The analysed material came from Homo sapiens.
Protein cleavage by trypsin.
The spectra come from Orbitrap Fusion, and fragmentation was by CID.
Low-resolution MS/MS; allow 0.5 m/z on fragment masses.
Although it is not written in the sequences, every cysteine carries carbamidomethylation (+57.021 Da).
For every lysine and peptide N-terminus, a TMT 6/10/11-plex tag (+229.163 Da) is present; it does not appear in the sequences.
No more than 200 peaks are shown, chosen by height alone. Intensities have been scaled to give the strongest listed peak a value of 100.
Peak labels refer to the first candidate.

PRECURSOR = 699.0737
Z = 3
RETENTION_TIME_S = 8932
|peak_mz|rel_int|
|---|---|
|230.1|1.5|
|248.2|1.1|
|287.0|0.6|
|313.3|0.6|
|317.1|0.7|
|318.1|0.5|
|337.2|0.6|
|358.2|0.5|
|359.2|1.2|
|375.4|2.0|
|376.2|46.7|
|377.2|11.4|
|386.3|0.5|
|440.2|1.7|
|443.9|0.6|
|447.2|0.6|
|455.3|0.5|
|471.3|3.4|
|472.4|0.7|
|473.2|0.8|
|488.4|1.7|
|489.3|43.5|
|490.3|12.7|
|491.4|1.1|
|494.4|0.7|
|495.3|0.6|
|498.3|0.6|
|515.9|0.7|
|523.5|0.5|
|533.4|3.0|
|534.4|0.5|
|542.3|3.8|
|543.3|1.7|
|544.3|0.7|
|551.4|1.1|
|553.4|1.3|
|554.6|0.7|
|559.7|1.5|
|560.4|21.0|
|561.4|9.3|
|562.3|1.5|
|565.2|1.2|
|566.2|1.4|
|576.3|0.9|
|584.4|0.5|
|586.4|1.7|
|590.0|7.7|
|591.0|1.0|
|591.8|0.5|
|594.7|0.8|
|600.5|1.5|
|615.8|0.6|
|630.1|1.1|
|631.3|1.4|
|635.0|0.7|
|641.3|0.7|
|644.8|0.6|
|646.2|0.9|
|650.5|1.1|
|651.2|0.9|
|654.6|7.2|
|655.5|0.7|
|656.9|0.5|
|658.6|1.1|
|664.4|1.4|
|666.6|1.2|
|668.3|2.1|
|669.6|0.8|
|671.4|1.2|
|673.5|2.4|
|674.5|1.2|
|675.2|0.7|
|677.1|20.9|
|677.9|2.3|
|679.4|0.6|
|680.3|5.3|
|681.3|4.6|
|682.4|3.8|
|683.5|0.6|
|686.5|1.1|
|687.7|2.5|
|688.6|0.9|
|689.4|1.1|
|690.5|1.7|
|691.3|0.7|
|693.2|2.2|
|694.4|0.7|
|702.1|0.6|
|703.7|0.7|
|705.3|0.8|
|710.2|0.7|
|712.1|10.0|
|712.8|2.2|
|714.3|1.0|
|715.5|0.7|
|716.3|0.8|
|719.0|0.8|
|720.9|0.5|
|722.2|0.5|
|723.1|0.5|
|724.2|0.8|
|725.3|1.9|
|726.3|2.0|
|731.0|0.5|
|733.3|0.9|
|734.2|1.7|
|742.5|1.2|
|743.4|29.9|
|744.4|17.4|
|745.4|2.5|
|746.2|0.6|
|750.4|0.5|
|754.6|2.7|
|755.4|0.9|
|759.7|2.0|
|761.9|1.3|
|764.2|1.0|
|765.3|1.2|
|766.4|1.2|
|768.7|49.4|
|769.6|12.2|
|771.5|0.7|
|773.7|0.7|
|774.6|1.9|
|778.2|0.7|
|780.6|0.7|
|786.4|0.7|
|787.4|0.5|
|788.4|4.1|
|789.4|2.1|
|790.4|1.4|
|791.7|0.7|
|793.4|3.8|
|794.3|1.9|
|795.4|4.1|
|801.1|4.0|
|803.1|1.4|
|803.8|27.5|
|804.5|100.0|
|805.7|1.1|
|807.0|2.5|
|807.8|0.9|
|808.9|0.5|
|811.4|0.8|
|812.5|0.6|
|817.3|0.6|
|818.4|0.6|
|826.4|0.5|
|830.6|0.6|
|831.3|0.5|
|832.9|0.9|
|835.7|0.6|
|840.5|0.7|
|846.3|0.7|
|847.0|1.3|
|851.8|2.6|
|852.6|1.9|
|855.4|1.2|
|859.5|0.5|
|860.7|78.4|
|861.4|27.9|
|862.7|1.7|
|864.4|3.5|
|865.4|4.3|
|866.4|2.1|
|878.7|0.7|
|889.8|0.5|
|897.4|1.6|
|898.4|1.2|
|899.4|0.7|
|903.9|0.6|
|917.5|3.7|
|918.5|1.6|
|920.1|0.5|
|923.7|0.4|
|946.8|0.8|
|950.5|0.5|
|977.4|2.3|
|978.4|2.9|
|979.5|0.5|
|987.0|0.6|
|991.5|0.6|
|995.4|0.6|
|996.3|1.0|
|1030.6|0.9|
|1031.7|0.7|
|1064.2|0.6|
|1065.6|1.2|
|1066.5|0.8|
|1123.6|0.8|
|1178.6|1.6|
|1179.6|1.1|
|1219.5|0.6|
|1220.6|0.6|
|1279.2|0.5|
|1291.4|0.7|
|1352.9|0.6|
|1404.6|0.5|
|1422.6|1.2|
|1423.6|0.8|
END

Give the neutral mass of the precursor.
2094.199 Da, calculated as (m/z − 1.00728) × 3.

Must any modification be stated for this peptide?
Negative.

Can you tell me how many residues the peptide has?
The peptide is 16 residues long.

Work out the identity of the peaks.
376.2 [y1+], 377.2 [y1+ isotope], 471.3 [y2-H2O+], 472.4 [y2-H2O+ isotope], 489.3 [y2+], 490.3 [y2+ isotope], 533.4 [b9++], 560.4 [y3+], 561.4 [y3+ isotope], 590.0 [b10++], 673.5 [y4+], 674.5 [y4+ isotope], 677.1 [y11++], 693.2 [p-H2O+++], 712.1 [b12++], 743.4 [b5+], 744.4 [b5+ isotope], 768.7 [b13++], 788.4 [y5+], 789.4 [y5+ isotope], 803.8 [b14++], 860.7 [b15++], 917.5 [y6+], 918.5 [y6+ isotope]

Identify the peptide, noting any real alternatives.
SPESLPGPALEDIAIK - 99%

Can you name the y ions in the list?
y1, y2, y3, y4, y5, y6 and y11.

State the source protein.
Microtubule-associated protein 1A (MAP1A, P78559), residues 1326 to 1341.

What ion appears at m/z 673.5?
m/z 673.5 is identified as y4+, representing the last 4 residues (IAIK), charge 1+.